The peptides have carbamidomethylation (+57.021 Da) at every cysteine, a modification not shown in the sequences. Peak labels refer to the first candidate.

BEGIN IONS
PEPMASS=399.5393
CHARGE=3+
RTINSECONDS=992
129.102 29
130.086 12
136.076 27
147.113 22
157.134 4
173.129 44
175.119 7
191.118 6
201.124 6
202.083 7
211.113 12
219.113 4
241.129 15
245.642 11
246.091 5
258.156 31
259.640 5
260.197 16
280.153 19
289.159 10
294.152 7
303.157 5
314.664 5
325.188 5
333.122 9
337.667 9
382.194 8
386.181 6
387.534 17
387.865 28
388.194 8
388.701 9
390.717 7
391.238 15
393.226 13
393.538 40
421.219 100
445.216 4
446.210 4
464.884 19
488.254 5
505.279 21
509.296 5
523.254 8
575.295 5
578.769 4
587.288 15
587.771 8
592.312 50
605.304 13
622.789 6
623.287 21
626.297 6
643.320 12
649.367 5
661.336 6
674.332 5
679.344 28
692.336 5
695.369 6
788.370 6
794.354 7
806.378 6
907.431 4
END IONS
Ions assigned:
147.11  y1
260.20  y2
391.24  y3
505.28  y4
592.31  y5
679.34  y6
388.70  y7(2+)
258.16  b2
421.22  b3
211.11  b3(2+)
259.64  b4(2+)
605.30  b5
303.16  b5(2+)
692.34  b6
806.38  b7
129.10  y1-18
130.09  y1-17
488.25  y4-17
661.34  y6-18
241.13  b2-17
587.29  b5-18
294.15  b5-18(2+)
674.33  b6-18
337.67  b6-18(2+)
788.37  b7-18
393.23  a3
393.54  parent-18(3+)
202.08  internal-SN
246.09  internal-NM
333.12  internal-SNM
446.21  internal-SNML
136.08  Y immonium
Proposed sequence: TRYPSSNMLK
Estimated confidence: 0.99
Runners-up: nothing close
Precursor error: -4.9 ppm | Source protein: Prospero homeobox protein 1 (Prox1, P48437) | Protein's organism: Mus musculus | Precursor neutral mass: 1195.596 Da | Peptide ends: one end was not made by the enzyme | Order taken from the database: T1-R2

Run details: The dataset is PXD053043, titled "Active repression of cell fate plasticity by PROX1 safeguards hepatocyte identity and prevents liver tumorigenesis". Species of origin: Mus musculus. The study asks whether lineage-specific repressors such as PROX1 actively suppress alternative cell fates to safeguard hepatocyte identity and prevent liver cancer. For the proteomics part, PROX1 was immunoprecipitated from nuclear lysates of mouse liver and hippocampus, with control IgG pull-downs, to identify PROX1 interaction partners. Sample details: strain: C57BL/6N; extract: nuclear lysate immunoprecipitation. Protein cleavage by trypsin. Note that the data were acquired on Orbitrap Exploris 480 with HCD fragmentation.